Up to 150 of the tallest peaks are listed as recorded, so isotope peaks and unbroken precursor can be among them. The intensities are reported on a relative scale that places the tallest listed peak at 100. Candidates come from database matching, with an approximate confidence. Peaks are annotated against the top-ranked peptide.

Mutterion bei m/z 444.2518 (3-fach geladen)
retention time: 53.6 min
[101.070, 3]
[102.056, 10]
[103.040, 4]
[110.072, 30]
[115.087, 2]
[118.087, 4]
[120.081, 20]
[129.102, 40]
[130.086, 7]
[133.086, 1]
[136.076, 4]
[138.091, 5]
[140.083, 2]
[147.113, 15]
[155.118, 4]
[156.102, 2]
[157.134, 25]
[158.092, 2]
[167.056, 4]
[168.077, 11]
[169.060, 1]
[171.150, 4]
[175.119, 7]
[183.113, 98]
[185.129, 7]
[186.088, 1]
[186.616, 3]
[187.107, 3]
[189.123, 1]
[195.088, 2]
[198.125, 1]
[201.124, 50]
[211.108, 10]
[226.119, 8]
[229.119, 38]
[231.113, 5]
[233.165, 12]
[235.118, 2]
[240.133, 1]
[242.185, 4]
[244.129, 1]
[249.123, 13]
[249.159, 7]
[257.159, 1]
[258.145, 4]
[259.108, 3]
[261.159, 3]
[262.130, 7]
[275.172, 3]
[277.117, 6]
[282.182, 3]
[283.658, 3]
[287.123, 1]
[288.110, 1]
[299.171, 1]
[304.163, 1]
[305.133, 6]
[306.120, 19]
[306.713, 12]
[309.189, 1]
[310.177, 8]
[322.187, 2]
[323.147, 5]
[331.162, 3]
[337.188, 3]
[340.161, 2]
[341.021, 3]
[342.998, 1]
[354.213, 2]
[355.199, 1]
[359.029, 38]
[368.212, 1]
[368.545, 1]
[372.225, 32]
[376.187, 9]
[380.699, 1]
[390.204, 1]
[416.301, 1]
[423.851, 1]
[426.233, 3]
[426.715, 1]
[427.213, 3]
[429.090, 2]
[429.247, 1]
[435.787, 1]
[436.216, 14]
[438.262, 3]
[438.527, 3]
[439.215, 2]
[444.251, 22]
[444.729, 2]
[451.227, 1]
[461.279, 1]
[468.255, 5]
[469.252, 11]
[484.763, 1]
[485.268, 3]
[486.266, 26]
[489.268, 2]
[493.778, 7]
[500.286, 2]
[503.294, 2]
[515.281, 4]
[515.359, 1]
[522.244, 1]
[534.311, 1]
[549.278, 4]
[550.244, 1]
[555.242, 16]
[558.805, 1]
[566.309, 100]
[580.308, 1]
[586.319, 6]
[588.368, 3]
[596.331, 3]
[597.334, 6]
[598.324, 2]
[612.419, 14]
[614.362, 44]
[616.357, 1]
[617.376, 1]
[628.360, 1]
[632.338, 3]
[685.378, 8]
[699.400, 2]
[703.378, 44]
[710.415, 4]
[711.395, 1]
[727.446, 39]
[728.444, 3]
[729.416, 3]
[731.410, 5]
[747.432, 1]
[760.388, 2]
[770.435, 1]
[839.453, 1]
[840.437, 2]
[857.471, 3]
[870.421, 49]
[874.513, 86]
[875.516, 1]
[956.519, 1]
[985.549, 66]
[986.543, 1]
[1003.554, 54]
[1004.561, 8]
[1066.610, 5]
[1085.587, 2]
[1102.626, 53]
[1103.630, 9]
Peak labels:
147.113  y1
275.172  y2
138.091  y2++
372.225  y3
186.616  y3++
486.266  y4
614.362  y5
727.446  y6
874.513  y7
1003.554  y8
1102.626  y9
368.212  y9+++
229.119  b2
129.102  y1-H2O
130.086  y1-NH3
257.159  y2-H2O
258.145  y2-NH3
354.213  y3-H2O
355.199  y3-NH3
468.255  y4-H2O
597.334  y5-NH3
299.171  y5-NH3++
710.415  y6-NH3
429.247  y7-NH3++
985.549  y8-H2O
1085.587  y9-NH3
211.108  b2-H2O
310.177  b3-H2O
439.215  b4-H2O
102.056  a1
201.124  a2
444.251  precursor+++
198.125  PQ-CO internal
226.119  PQ internal
233.165  FL-CO internal
242.185  LK internal
249.123  EF-CO internal
259.108  EF-H2O internal
261.159  FL internal
277.117  EF internal
340.161  NPQ internal
376.187  VEF internal
390.204  EFL internal
489.268  VEFL internal
101.070  Q immonium
120.081  F immonium
728.444  y6 13C
875.516  y7 13C
1004.561  y8 13C
1103.630  y9 13C
Best match: EVVEFLKNPQK
How sure: confident, 99%
Elemental formula: C61H99N15O18 | Share of listed intensity explained: 51% | Bonds covered: 9 of 10 | Species: Homo sapiens | Order taken from the database: E1-V2

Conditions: In terms of species, the sample is from Homo sapiens. Conditions of this sample: extract: MHC class I immunoprecipitated peptides. No protease step here; the peptides were measured undigested. Tandem mass spectra were obtained on orbitrap.